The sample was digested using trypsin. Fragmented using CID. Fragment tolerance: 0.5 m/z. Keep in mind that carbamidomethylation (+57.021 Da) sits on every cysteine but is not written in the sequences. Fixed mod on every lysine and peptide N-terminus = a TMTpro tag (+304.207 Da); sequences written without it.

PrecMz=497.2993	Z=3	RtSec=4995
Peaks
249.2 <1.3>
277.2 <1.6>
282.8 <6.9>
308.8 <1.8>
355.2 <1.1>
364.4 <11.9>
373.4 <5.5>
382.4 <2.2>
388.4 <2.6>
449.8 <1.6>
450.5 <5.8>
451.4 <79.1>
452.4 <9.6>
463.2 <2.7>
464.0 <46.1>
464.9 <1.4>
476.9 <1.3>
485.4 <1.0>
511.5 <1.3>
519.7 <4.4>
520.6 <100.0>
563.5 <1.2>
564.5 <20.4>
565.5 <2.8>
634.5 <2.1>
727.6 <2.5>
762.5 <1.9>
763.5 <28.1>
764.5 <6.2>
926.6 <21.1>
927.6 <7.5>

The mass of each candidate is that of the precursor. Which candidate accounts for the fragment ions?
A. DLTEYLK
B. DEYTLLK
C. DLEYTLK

Option A: DLTEYLK.

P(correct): 0.90
Fragment matches:
451.4 y1+
564.5 y2+
282.8 y2++
727.6 y3+
364.4 y3++
634.5 b3+
763.5 b4+
382.4 b4++
926.6 b5+
464.0 b5++
520.6 b6++
373.4 b4-H2O++
452.4 y1+ isotope
565.5 y2+ isotope
764.5 b4+ isotope
927.6 b5+ isotope